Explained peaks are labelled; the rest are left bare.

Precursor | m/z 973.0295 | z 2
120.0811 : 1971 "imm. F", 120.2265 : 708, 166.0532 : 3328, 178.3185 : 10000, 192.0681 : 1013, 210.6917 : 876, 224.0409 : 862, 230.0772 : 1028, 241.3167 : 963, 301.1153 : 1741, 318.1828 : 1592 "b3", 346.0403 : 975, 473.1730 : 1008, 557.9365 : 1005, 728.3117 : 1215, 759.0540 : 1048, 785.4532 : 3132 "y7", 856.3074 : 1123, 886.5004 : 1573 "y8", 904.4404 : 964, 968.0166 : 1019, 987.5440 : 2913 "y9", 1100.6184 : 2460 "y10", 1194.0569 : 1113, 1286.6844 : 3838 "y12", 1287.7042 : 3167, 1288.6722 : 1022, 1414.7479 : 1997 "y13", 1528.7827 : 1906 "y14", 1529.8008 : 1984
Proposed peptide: LGFVNQGEITTPTTTPIR - 90%
Precursor mass error: +6.6 ppm | Intensity explained: 37% | Cleavages seen: 8 of 17

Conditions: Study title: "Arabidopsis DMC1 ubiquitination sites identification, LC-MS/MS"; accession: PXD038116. Conditions of this sample: organism: Arabidopsis thaliana; material: recombinant DMC1 protein purified from Escherichia coli; treatment: in vitro ubiquitination assay. Protein digestion was performed with trypsin. Source instrument: Orbitrap Fusion Lumos.